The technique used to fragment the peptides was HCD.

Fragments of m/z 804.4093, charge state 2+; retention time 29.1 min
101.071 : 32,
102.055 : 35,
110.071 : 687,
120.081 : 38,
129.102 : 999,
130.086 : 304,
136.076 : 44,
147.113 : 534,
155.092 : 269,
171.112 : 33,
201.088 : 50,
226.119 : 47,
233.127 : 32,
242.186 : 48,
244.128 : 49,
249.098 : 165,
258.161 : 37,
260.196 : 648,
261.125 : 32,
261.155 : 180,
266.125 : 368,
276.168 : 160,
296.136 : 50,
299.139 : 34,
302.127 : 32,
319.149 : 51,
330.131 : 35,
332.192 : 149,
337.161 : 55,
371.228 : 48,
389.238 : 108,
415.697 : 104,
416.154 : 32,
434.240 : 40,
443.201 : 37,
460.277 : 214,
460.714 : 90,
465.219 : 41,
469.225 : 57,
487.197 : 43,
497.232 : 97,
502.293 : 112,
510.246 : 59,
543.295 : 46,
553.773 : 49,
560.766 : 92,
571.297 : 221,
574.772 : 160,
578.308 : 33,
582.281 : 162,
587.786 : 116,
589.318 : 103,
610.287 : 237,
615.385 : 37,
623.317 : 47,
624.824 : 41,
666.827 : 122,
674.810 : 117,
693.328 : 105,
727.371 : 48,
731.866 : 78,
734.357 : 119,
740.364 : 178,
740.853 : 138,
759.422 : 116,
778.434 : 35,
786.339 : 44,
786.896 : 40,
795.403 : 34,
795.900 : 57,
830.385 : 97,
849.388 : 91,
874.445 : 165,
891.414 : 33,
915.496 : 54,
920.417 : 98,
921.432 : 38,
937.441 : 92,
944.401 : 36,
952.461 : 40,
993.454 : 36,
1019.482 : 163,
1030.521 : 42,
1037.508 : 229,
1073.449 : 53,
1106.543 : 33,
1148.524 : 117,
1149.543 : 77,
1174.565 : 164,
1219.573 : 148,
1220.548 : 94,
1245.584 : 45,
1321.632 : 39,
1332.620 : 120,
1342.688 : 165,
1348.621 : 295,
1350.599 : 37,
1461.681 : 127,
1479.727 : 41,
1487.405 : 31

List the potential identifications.
1. KFSAHYDAVEAELK, probability 0.99

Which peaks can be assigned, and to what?
102.055 immonium E; 110.071 immonium H; 120.081 immonium F; 129.102 y1-H2O; 130.086 y1-NH3; 136.076 immonium Y; 147.113 y1; 171.112 internal AV; 201.088 internal EA; 242.186 y2-H2O; 258.161 b2-H2O; 260.196 y2; 276.168 b2; 296.136 internal SAH; 330.131 internal EAE; 371.228 y3-H2O; 389.238 y3; 416.154 internal HYD; 434.240 b4; 443.201 internal FSAH; 460.277 y4; 460.714 b8++; 510.246 b9++; 571.297 b5; 574.772 b10++; 587.786 y10++; 589.318 y5; 610.287 b11++; 623.317 y11++; 666.827 y12++; 674.810 b12++; 734.357 b6; 740.364 y13++; 759.422 y7; 795.403 precursor-H2O++; 795.900 precursor-NH3++; 849.388 b7; 874.445 y8; 920.417 b8; 1019.482 b9; 1037.508 y9; 1148.524 b10; 1174.565 y10; 1219.573 b11; 1332.620 y12; 1348.621 b12; 1461.681 b13; 1479.727 y13

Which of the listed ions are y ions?
y1, y2, y3, y4, y5, y7, y8, y9, y10, y11, y12 and y13.

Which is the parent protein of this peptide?
Protein FAM50A (FAM50A, Q14320), residues 48 to 61.

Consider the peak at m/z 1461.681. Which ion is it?
For m/z 1461.681, the assignment is b13: the first 13 residues (KFSAHYDAVEAEL), charge 1+.

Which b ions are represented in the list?
b2, b4, b5, b6, b7, b8, b9, b10, b11, b12 and b13.